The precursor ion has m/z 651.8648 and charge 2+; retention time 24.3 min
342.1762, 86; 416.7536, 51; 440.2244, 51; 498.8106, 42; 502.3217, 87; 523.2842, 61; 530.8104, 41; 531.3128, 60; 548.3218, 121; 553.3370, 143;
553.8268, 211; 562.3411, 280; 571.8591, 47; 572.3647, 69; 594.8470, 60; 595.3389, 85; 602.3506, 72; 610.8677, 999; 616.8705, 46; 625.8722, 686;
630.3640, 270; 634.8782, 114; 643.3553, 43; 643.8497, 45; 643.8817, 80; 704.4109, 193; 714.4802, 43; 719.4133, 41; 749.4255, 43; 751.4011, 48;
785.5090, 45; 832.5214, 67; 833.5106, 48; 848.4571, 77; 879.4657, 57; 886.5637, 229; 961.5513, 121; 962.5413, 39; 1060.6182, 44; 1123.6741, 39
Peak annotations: 630.36 (y5-NH3), 704.41 (y6), 961.55 (y8), 548.32 (y4), 342.18 (b4), 594.85 (y11++), 416.75 (y7++), 1060.62 (y9), 643.36 (p-NH3++), 530.81 (y9++)
Proposed peptides:
#1 [Carbamyl]-AGAVEKGVPLYR (0.85)
Elemental formula: C58H95N17O17; Error: +4.5 ppm; Explained intensity: 21%; Neutral mass: 1301.715 Da; Stretches of unproven order: G2-A3, G7-V8, P9-R12

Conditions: The sample derives from Ovis aries. The digesting enzyme was trypsin. These spectra were measured on timsTOF Pro.